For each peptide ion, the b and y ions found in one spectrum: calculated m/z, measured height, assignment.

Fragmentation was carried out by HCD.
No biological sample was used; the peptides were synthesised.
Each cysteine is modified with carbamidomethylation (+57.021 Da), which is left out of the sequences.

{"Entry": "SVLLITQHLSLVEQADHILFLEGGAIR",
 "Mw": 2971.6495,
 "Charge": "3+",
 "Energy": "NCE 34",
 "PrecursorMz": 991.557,
 "peakList": [[1968.05, 75, "y18"], [1767.94, 61, "y16"], [1747.96, 48, "b16"], [1668.87, 93, "y15"], [1539.83, 77, "y14"], [1411.77, 129, "y13"], [1340.73, 113, "y12"], [1304.79, 74, "b12"], [1280.70, 87, "y23++"], [1225.71, 254, "y11"], [1224.16, 170, "y22++"], [1109.60, 226, "y20++"], [1088.65, 273, "y10"], [1041.07, 135, "y19++"], [984.53, 111, "y18++"], [975.56, 700, "y9"], [943.01, 65, "b17++"], [892.53, 63, "b8"], [862.48, 413, "y8"], [770.42, 60, "y14++"], [715.41, 171, "y7"], [627.41, 42, "b6"], [613.36, 54, "y11++"], [602.33, 83, "y6"], [526.36, 47, "b5"], [473.28, 261, "y5"], [416.26, 43, "y4"], [413.28, 335, "b4"], [300.19, 999, "b3"], [288.20, 68, "y2"], [187.11, 417, "b2"], [175.12, 327, "y1"]]}

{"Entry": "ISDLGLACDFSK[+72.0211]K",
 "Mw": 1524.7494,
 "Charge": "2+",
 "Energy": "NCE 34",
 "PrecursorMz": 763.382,
 "peakList": [[1210.61, 128, "y10"], [1179.54, 145, "b11"], [1097.53, 136, "y9"], [696.36, 200, "y5"], [663.32, 999, "y11++"], [581.33, 222, "y4"], [486.26, 168, "b5"], [434.26, 241, "y3"], [347.23, 323, "y2"], [316.15, 683, "b3"], [201.12, 396, "b2"], [147.11, 361, "y1"]]}

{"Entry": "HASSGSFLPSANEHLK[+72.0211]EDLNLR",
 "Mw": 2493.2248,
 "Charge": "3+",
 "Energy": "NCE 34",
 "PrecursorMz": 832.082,
 "peakList": [[1820.95, 25, "y15"], [1707.87, 467, "y14"], [1610.81, 70, "y13"], [1523.78, 43, "y12"], [1452.74, 96, "y11"], [1338.70, 77, "y10"], [1285.58, 97, "b13"], [1209.66, 234, "y9"], [1179.09, 25, "y21++"], [1156.54, 23, "b12"], [1143.57, 137, "y20++"], [1100.06, 51, "y19++"], [1072.60, 385, "y8"], [1042.50, 24, "b11"], [984.51, 35, "y16++"], [959.52, 421, "y7"], [910.98, 100, "y15++"], [868.42, 29, "b16++"], [854.44, 521, "y14++"], [805.91, 54, "y13++"], [787.37, 284, "b8"], [762.39, 39, "y12++"], [759.40, 193, "y6"], [726.88, 56, "y11++"], [711.82, 33, "b14++"], [674.29, 127, "b7"], [630.36, 131, "y5"], [605.33, 100, "y9++"], [527.22, 55, "b6"], [515.33, 300, "y4"], [440.19, 24, "b5"], [402.25, 60, "y3"], [383.17, 35, "b4"], [296.14, 58, "b3"], [288.20, 75, "y2"], [209.10, 999, "b2"], [175.12, 203, "y1"]]}

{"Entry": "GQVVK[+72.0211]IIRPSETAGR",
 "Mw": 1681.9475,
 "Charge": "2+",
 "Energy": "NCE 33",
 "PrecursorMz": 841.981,
 "peakList": [[1508.84, 331, "b14"], [1451.82, 46, "b13"], [1380.78, 61, "b12"], [1299.74, 69, "y11"], [1279.74, 459, "b11"], [1099.62, 50, "y10"], [986.54, 98, "y9"], [966.61, 514, "b8"], [873.45, 97, "y8"], [810.51, 59, "b7"], [749.44, 69, "y13++"], [717.35, 999, "y7"], [699.91, 102, "y12++"], [697.42, 234, "b6"], [650.37, 104, "y11++"], [620.30, 24, "y6"], [584.34, 336, "b5"], [550.31, 42, "y10++"], [533.27, 42, "y5"], [493.77, 61, "y9++"], [437.23, 42, "y8++"], [404.23, 556, "y4"], [384.22, 268, "b4"], [303.18, 90, "y3"], [285.16, 876, "b3"], [232.14, 69, "y2"], [186.09, 978, "b2"], [175.12, 450, "y1"]]}

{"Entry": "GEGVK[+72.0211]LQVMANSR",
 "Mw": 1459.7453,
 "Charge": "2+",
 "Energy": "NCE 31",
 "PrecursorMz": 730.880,
 "peakList": [[1403.73, 33, "y12"], [1217.67, 77, "y10"], [1118.60, 309, "y9"], [918.48, 398, "y8"], [883.49, 20, "b8"], [805.40, 558, "y7"], [784.42, 19, "b7"], [702.37, 111, "y12++"], [677.34, 326, "y6"], [656.36, 39, "b6"], [637.85, 86, "y11++"], [600.31, 101, "b11++"], [578.27, 304, "y5"], [559.80, 119, "y9++"], [447.23, 343, "y4"], [403.20, 72, "y7++"], [376.19, 330, "y3"], [343.16, 196, "b4"], [244.09, 639, "b3"], [187.07, 234, "b2"], [175.12, 999, "y1"]]}

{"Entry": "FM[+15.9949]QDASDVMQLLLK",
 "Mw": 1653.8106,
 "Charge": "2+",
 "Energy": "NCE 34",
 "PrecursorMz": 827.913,
 "peakList": [[1360.71, 584, "y12"], [1232.66, 538, "y11"], [1117.63, 643, "y10"], [1046.59, 751, "y9"], [959.56, 337, "y8"], [910.36, 180, "b8"], [844.53, 268, "y7"], [745.46, 470, "y6"], [614.42, 281, "y5"], [609.23, 69, "b5"], [538.20, 123, "b4"], [486.36, 399, "y4"], [423.17, 169, "b3"], [373.28, 362, "y3"], [295.11, 999, "b2"], [260.20, 445, "y2"], [147.11, 436, "y1"]]}

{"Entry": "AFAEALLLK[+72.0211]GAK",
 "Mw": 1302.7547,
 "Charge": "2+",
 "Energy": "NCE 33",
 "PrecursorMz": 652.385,
 "peakList": [[1085.66, 759, "y10"], [1014.62, 558, "y9"], [885.58, 823, "y8"], [814.54, 693, "y7"], [716.40, 37, "b7"], [701.46, 739, "y6"], [603.31, 108, "b6"], [588.37, 577, "y5"], [490.23, 67, "b5"], [475.29, 625, "y4"], [419.19, 144, "b4"], [290.15, 375, "b3"], [275.17, 410, "y3"], [219.11, 999, "b2"], [218.15, 126, "y2"], [147.11, 200, "y1"]]}

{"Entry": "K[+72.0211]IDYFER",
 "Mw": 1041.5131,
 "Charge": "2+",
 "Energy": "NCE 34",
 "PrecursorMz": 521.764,
 "peakList": [[842.40, 304, "y6"], [729.32, 999, "y5"], [614.29, 372, "y4"], [592.30, 2, "b4"], [451.23, 80, "y3"], [429.23, 63, "b3"], [314.21, 43, "b2"], [304.16, 34, "y2"], [175.12, 161, "y1"]]}

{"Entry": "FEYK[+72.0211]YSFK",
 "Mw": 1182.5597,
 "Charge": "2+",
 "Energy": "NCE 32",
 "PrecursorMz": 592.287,
 "peakList": [[1036.50, 262, "y7"], [907.46, 999, "y6"], [803.36, 10, "b5"], [744.39, 321, "y5"], [640.30, 16, "b4"], [544.28, 548, "y4"], [454.23, 98, "y6++"], [440.18, 25, "b3"], [381.21, 391, "y3"], [372.70, 13, "y5++"], [294.18, 174, "y2"], [277.12, 621, "b2"], [147.11, 262, "y1"]]}

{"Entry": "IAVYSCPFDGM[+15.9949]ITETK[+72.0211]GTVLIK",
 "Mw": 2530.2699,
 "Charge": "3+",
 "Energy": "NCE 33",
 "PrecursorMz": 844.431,
 "peakList": [[1593.84, 53, "y14"], [1478.81, 55, "y13"], [1274.76, 201, "y11"], [1161.67, 990, "y10"], [1110.49, 44, "b10"], [1060.62, 608, "y9"], [931.58, 721, "y8"], [919.48, 208, "y16++"], [830.53, 389, "y7"], [630.42, 898, "y6"], [573.40, 127, "y5"], [534.29, 46, "b5"], [472.35, 189, "y4"], [466.29, 82, "y8++"], [447.26, 61, "b4"], [373.28, 429, "y3"], [284.20, 527, "b3"], [260.20, 440, "y2"], [187.14, 68, "y3++"], [185.13, 999, "b2"], [147.11, 625, "y1"]]}

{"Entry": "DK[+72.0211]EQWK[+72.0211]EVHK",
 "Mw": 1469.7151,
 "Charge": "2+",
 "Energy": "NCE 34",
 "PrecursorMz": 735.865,
 "peakList": [[1324.62, 45, "b9"], [1155.58, 701, "y8"], [1088.49, 21, "b7"], [1026.54, 409, "y7"], [959.45, 38, "b6"], [898.48, 728, "y6"], [759.33, 104, "b5"], [712.40, 688, "y5"], [678.35, 64, "y9++"], [578.29, 39, "y8++"], [573.25, 183, "b4"], [512.28, 423, "y4"], [445.19, 646, "b3"], [383.24, 257, "y3"], [316.15, 999, "b2"], [284.17, 628, "y2"], [147.11, 261, "y1"]]}